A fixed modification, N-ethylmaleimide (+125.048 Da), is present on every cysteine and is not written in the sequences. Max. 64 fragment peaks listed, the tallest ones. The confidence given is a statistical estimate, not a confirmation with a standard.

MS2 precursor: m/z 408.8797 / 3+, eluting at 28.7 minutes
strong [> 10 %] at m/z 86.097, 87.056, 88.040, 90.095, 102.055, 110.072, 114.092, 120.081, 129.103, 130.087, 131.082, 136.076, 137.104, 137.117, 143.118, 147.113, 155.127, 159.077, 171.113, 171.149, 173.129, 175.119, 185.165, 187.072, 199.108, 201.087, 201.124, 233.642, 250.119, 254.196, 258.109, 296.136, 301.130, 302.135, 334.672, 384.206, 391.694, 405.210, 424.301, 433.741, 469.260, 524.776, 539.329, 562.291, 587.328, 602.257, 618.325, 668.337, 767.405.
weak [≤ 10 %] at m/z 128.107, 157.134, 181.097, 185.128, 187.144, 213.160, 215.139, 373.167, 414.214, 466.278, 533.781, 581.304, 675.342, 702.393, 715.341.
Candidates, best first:
1. TGEAVVSDYKR (very strong)
Modifications: none
Theoretical neutral mass: 1223.6146 Da
Precursor mass error: +2.2 ppm
Intensity explained: 34%
Cleavages seen: 9 of 10
Protein: Protein spartin (spartin, Q9VN45)
Location: 519-529
Organism: Drosophila melanogaster
Order not shown by the fragments: Y9-K10
Fragment annotation:
y5	668.34
b2	159.08
y6	767.41
internal VSD	302.14
y6++	384.21
Y immonium	136.08
y1	175.12
y10++	562.29
a2	131.08
E immonium	102.06
internal GEA	258.11
y8++	469.26
y7++	433.74
D immonium	88.04
y3++	233.64
y5++	334.67
y9-H2O++	524.78
y9++	533.78
y3	466.28
y4	581.30

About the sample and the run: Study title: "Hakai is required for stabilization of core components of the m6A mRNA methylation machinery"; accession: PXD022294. The sample was taken from Drosophila melanogaster. Recorded for this sample: strain: S2R+; material: cells; silac mix: Hakai knockdown (heavy) vs lacZ control knockdown (light), forward. enzyme=trypsin. Instrument: Q Exactive Plus, HCD.